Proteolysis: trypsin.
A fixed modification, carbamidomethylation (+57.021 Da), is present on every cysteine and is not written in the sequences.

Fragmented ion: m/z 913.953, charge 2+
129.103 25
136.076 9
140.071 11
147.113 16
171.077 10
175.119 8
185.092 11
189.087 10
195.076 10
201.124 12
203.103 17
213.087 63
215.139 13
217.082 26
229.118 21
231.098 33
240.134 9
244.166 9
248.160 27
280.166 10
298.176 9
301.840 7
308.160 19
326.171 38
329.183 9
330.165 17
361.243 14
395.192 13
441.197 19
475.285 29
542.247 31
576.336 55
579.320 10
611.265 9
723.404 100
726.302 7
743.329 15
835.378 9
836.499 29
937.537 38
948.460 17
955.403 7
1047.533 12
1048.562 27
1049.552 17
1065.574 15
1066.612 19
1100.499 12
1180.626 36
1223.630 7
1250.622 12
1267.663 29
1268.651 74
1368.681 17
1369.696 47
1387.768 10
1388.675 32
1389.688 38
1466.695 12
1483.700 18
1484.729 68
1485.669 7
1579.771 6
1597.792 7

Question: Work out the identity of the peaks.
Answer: y1 +K 147.113, y2 +T 248.160, y3 +L 361.243, y4 +N 475.285, y5 +T 576.336, y6 +F 723.404, y7 +I 836.499, y8 +T 937.537, y9 +Q 1065.574, y10 +D 1180.626, y11 +S 1267.663, y12 +T 1368.681, y13 +D 1483.700, b2 +ET 231.098, b14 1579.771, y1-18 129.103, y9-17 1048.562, y11-17 1250.622, y13-17 1466.695, b2-18 213.087, b3-18 326.171, b4-18 441.197, b5-18 542.247, a2 203.103, internal TS-18 171.077, internal TS 189.087, internal ID-28 201.124, internal TI 215.139, internal DT 217.082, internal ID 229.118, internal TNL 329.183, internal TID 330.165

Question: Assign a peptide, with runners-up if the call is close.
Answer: ETIDTSDQTIFTNLTK, 99%